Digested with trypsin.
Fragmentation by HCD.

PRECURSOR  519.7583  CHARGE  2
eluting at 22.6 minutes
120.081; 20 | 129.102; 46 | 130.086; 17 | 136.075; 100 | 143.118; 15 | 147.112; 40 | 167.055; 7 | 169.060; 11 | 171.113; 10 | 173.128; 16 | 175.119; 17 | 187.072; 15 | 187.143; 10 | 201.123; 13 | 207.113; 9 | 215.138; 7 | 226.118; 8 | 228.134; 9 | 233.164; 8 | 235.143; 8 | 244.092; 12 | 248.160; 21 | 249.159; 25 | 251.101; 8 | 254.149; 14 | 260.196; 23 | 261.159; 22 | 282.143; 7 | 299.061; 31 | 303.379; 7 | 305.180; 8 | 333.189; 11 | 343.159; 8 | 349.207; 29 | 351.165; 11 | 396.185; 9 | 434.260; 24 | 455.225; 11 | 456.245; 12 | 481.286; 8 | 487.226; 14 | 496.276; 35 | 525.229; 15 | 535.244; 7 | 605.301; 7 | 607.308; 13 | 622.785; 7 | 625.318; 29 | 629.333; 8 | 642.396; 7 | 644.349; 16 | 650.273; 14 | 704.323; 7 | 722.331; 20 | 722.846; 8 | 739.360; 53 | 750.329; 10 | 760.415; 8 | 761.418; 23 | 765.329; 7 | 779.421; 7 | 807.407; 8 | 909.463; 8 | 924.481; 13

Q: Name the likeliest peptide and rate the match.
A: EGLNEFTTK
Match probability: 99%

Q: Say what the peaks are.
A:
y1 147.112
y2 248.160
y3 349.207
y4 496.276
y5 625.318
y6 739.360
y8 909.463
b2 187.072
y1-H2O 129.102
y1-NH3 130.086
y5-H2O 607.308
y6-NH3 722.331
b2-H2O 169.060
b3-H2O 282.143
b4-H2O 396.185
b5-H2O 525.229
imm. F 120.081

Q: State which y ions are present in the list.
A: y1, y2, y3, y4, y5, y6 and y8.

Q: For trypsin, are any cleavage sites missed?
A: Count: 0.

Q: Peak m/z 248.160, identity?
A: That peak, m/z 248.160, is y2: the last 2 residues (TK), charge 1+.